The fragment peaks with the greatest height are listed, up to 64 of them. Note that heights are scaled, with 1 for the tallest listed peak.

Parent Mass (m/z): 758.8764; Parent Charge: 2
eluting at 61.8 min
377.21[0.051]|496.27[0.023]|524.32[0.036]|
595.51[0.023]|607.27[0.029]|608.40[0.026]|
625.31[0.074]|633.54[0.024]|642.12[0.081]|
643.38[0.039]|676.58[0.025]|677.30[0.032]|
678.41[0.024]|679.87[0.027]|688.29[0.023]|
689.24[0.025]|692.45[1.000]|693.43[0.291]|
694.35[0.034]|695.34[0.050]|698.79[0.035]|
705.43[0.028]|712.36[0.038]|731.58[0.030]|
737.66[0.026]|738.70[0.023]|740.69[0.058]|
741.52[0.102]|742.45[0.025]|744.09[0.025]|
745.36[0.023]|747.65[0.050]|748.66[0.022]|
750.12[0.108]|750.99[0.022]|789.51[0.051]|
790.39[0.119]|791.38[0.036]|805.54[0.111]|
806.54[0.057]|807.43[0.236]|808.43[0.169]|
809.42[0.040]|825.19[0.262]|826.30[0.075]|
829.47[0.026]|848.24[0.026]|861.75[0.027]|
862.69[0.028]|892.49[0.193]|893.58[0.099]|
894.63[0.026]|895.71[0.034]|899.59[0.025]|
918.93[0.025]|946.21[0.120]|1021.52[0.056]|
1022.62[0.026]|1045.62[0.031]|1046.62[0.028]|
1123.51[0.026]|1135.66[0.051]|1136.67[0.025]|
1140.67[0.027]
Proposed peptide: FSFNESIPAFTTR, probability 99%
Modifications: none
Formula: C70H101N17O21
Monoisotopic mass: 1515.7358 Da
Mass error: +1.6 ppm
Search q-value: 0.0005
Measured neutral mass: 1515.738 Da
Order taken from the database: F1-S2, P8-A9, T11-R13
Annotated peaks:
377.21[0.051] "y3"|496.27[0.023] "b4"|524.32[0.036] "y4"|
595.51[0.023] "unknown"|607.27[0.029] "b5-H2O"|608.40[0.026] "unknown"|
625.31[0.074] "b5"|633.54[0.024] "unknown"|642.12[0.081] "y11^2"|
643.38[0.039] "unknown"|676.58[0.025] "unknown"|677.30[0.032] "unknown"|
678.41[0.024] "unknown"|679.87[0.027] "unknown"|688.29[0.023] "unknown"|
689.24[0.025] "unknown"|692.45[1.000] "y6"|693.43[0.291] "y6 M+1"|
694.35[0.034] "unknown"|695.34[0.050] "b6-NH3"|698.79[0.035] "unknown"|
705.43[0.028] "unknown"|712.36[0.038] "b6"|731.58[0.030] "unknown"|
737.66[0.026] "unknown"|738.70[0.023] "unknown"|740.69[0.058] "unknown"|
741.52[0.102] "unknown"|742.45[0.025] "unknown"|744.09[0.025] "unknown"|
745.36[0.023] "unknown"|747.65[0.050] "unknown"|748.66[0.022] "unknown"|
750.12[0.108] "precursor-H2O^2"|750.99[0.022] "unknown"|789.51[0.051] "unknown"|
790.39[0.119] "unknown"|791.38[0.036] "unknown"|805.54[0.111] "y7"|
806.54[0.057] "y7 M+1"|807.43[0.236] "b7-H2O"|808.43[0.169] "unknown"|
809.42[0.040] "unknown"|825.19[0.262] "unknown"|826.30[0.075] "unknown"|
829.47[0.026] "unknown"|848.24[0.026] "unknown"|861.75[0.027] "unknown"|
862.69[0.028] "unknown"|892.49[0.193] "y8"|893.58[0.099] "y8 M+1"|
894.63[0.026] "unknown"|895.71[0.034] "unknown"|899.59[0.025] "unknown"|
918.93[0.025] "unknown"|946.21[0.120] "unknown"|1021.52[0.056] "y9"|
1022.62[0.026] "y9 M+1"|1045.62[0.031] "unknown"|1046.62[0.028] "unknown"|
1123.51[0.026] "b10-NH3"|1135.66[0.051] "y10"|1136.67[0.025] "y10 M+1"|
1140.67[0.027] "b10"

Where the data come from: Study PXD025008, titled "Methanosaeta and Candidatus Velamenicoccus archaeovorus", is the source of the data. Sample details: run type: fraction series; organism: Methanosaeta and Candidatus Velamenicoccus archaeovorus (enrichment culture); material: cells; medium: methanogenic medium with limonene as carbon source; fraction: gel slice 10. Digested with trypsin. Spectra were recorded on LTQ Orbitrap Velos using CID fragmentation. Fragment masses are of low resolution, good to about 0.5 m/z.